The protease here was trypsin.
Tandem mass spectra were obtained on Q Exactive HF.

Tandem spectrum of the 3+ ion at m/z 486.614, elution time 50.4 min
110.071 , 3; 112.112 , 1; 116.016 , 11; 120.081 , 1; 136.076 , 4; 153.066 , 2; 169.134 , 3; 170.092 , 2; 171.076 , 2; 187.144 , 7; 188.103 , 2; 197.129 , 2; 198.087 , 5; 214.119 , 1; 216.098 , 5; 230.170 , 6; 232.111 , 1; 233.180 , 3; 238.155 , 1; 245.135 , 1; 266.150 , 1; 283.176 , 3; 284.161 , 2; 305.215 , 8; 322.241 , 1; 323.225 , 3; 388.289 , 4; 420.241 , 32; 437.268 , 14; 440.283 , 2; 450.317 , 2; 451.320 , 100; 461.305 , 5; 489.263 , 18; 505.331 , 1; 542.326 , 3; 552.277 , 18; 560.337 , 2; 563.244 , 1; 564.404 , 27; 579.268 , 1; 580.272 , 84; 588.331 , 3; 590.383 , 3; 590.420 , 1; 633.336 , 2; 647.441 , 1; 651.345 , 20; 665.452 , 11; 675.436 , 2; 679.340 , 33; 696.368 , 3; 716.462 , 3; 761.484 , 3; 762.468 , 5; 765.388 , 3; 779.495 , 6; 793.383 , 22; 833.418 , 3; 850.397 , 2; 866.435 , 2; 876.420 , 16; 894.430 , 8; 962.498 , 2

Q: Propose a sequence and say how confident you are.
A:
  [TMTpro]-DC[Carbamidomethyl]VNTIK[TMTpro] (high, 99%)

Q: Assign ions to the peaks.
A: y1 +K[TMTpro] (451.320), y2 +I (564.404), y3 +T (665.452), y4 +N (779.495), b1 +[TMTpro]-D (420.241), b2 +C[Carbamidomethyl] (580.272), b3 +V (679.340), b4 +N (793.383), b5 +T (894.430), y3-H2O (647.441), y4-H2O (761.484), y4-NH3 (762.468), b5-H2O (876.420), a2 (552.277), a3 (651.345), a4 (765.388), a5 (866.435), internal NT-CO (188.103), internal NT-H2O (198.087), internal VN (214.119), internal NT (216.098), cleaved tag (305.215)

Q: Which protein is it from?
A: Mitochondrial outer membrane protein SLC25A46 (Slc25a46, Q5EB62), residues 371 to 377.